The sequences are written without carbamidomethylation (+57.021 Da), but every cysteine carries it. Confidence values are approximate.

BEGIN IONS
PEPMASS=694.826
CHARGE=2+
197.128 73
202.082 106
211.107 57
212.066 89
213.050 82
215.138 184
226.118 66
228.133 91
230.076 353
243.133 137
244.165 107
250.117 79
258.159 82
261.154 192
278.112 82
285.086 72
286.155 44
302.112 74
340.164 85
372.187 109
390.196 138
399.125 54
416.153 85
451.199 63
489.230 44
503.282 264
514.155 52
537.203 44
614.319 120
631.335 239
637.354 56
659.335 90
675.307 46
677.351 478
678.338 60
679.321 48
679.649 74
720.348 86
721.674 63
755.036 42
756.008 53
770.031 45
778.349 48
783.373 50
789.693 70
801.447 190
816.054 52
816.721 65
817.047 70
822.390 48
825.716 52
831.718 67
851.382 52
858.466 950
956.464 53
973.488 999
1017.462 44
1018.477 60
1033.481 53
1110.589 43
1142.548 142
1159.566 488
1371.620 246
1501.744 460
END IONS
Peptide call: DNWDGGIQLENK [very strong, 99%]
Mods: none; Formula: C59H89N17O22; Calculated monoisotopic mass: 1387.6368 Da; Backbone bonds with an ion: 8 of 11; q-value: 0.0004; From protein: Polysaccharide lyase (BKM63_19795, A0A1J7CF96); Protein positions: 373-384; Taxon: Flavobacterium johnsoniae; Stretches of unproven order: D1-N2, G6-I7, N11-K12
Peak labels: 973.488 [y9]; 858.466 [y8]; 1159.566 [y10]; 230.076 [b2]; 503.282 [y4]; 631.335 [y5]; 261.154 [y2]; 801.447 [y7]; 215.138 [int(LE-CO)]; 1142.548 [y10-NH3]; 390.196 [y3]; 243.133 [int(LE)]; 614.319 [y5-NH3]; 372.187 [y3-H2O]; 202.082 [a2]; 228.133 [int(GGI)]; 212.066 [b2-H2O]; 416.153 [b3]; 213.050 [b2-NH3]; 302.112 [int(WD)]; 399.125 [b3-NH3]; 956.464 [y9-NH3]; 514.155 [b4-NH3]

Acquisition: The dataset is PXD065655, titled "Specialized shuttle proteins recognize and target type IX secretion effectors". The sample material stems from Flavobacterium johnsoniae. Experimental condition: strain: CJ1827 (streptomycin-resistant derivative of ATCC 17061); material: cell lysate; medium: Casitone Yeast Extract (CYE); extract: anti-GFP co-immunoprecipitation after DSSO cross-linking. The protease here was trypsin. Measurements were performed with Q Exactive Plus as the instrument. Fragment peaks have been charge-reduced to 1+ wherever their charge could be determined.